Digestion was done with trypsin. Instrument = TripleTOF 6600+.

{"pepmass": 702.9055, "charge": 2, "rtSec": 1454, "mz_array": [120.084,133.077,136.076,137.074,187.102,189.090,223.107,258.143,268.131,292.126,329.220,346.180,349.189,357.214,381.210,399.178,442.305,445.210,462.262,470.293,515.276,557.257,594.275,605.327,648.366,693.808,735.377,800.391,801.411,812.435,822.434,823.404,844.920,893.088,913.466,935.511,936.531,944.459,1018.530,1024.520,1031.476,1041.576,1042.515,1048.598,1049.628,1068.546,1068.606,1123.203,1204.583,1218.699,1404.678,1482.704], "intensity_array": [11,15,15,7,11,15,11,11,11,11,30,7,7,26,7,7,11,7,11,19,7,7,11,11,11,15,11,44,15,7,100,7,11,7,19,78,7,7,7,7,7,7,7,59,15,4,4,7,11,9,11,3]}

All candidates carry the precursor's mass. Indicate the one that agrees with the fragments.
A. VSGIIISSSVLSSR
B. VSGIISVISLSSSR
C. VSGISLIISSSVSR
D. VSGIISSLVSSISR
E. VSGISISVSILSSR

A

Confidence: 99%
Fragment matches: 258.143 -> int SGI, 329.220 -> a_4, 349.189 -> y_3, 357.214 -> b_4, 442.305 -> a_5, 462.262 -> y_4, 470.293 -> b_5, 648.366 -> y_6, 822.434 -> y_8, 935.511 -> y_9, 1048.598 -> y_10, 1218.699 -> y_12